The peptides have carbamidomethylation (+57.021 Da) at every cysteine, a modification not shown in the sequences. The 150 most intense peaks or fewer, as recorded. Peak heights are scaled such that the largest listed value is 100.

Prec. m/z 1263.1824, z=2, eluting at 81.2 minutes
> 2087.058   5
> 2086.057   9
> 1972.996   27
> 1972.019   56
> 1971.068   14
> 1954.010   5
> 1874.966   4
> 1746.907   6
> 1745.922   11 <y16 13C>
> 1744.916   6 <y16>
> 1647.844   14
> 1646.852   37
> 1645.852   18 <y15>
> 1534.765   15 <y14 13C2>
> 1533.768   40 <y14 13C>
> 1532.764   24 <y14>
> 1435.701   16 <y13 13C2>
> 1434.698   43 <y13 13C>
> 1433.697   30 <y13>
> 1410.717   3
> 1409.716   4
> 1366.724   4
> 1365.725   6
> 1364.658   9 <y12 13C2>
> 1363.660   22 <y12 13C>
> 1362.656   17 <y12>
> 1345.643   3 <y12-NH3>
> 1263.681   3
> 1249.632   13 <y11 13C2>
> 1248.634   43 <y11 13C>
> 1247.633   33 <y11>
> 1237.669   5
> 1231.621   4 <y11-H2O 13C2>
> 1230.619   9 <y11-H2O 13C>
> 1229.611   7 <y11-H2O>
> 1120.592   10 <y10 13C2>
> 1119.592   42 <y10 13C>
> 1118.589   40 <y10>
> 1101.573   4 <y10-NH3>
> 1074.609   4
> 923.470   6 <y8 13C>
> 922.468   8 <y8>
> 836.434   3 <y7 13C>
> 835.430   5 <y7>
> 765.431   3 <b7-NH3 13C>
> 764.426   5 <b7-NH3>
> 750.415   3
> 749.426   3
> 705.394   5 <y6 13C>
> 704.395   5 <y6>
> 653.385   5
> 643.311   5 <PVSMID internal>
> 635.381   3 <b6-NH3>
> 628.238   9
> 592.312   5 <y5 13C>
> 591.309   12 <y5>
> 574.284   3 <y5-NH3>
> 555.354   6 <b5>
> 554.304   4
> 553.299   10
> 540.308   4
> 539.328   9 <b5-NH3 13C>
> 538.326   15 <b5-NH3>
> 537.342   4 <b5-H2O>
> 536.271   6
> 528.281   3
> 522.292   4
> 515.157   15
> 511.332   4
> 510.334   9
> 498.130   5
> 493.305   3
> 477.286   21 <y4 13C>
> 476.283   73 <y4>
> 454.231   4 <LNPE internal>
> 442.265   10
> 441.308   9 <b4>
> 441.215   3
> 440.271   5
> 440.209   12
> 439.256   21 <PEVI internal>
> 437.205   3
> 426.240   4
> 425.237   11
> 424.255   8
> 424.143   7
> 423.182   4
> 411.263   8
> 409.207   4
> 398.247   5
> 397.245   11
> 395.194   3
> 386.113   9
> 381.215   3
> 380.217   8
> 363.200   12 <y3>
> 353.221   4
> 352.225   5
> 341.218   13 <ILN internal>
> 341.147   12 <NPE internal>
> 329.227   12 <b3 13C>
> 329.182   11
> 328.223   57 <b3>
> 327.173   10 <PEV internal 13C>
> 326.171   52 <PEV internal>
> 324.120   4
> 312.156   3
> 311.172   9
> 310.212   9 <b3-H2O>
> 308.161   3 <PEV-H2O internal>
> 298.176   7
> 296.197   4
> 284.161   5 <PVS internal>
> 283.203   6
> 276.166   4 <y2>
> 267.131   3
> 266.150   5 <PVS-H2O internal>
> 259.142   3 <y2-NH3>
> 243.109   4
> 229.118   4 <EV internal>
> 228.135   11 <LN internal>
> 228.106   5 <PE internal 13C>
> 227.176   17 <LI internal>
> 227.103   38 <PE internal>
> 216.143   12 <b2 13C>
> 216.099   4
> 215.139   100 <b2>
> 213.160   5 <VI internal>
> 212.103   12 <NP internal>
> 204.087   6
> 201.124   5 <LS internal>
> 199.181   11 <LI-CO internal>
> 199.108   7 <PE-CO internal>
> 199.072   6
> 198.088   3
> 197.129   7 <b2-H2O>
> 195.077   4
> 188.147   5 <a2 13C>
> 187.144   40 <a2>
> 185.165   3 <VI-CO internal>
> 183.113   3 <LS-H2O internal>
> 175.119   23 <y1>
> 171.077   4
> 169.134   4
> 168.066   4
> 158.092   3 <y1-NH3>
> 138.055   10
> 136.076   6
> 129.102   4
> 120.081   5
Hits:
1. TLILNPEVIVADEPVSMIDLSTR, almost certain
Mods: none
Calculated monoisotopic mass: 2524.3458 Da
Precursor mass error: +1.7 ppm
Matched intensity: 69%
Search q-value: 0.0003
Species: Treponema denticola
Precursor neutral mass: 2524.350 Da
Order not shown by the fragments: T1-L2, P6-E7, P14-V15

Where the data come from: Source organism: Treponema denticola ATCC 35405. Label-free proteomics of Treponema denticola outer membrane vesicles and cellular fractions to localise outer membrane proteins and lipoproteins. Whole cell samples are compared with other fractions across replicates. Sample details: strain: ATCC 35405. Protease used: trypsin. How were the spectra acquired? On Q Exactive, using HCD.